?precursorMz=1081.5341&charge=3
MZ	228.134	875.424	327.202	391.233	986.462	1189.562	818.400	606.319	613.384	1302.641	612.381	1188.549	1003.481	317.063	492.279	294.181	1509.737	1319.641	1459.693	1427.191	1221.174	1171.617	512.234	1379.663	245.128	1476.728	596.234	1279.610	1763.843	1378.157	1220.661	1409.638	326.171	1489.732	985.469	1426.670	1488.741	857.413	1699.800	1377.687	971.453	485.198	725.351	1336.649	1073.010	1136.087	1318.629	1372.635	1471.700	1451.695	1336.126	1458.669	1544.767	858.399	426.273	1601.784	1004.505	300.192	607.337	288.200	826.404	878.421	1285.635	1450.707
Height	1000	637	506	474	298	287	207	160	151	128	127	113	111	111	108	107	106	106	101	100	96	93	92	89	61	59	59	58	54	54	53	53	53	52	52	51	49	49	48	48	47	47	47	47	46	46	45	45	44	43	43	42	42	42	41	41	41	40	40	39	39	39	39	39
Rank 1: VQVVM[Oxidation]NTEGRPLDAD[Carbamidomethyl]IELWQGPDNTPFK, unlikely; VQVVM[Oxidation]NTE[Carbamidomethyl]GRPLDADIELWQGPDNTPFK, unlikely; VQVVM[Oxidation]NTEGRPLD[Carbamidomethyl]ADIELWQGPDNTPFK, unlikely; VQVVM[Oxidation]NTEGRPLDADIE[Carbamidomethyl]LWQGPDNTPFK, unlikely
Same sequence; the site is what is uncertain.
Marked peaks for the first candidate: 228.13 (b2), 245.13 (internal PF), 294.18 (y2), 326.17 (internal PLD), 327.20 (b3), 391.23 (y3), 426.27 (b4), 492.28 (y4), 606.32 (y5), 818.40 (y7), 857.41 (y8-H2O), 858.40 (y8-NH3), 875.42 (y8), 985.47 (y9-H2O), 986.46 (y9-NH3), 1003.48 (y9), 1189.56 (y10), 1302.64 (y11), 1426.67 (b25++), 1509.74 (b14-NH3), 1544.77 (y13), 1699.80 (y14-NH3)

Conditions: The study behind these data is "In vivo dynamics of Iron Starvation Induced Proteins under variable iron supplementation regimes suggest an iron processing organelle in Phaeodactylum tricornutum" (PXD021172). The sample derives from Phaeodactylum tricornutum. Peptides were generated by digestion with trypsin. Tandem mass spectra were obtained on Q Exactive Plus.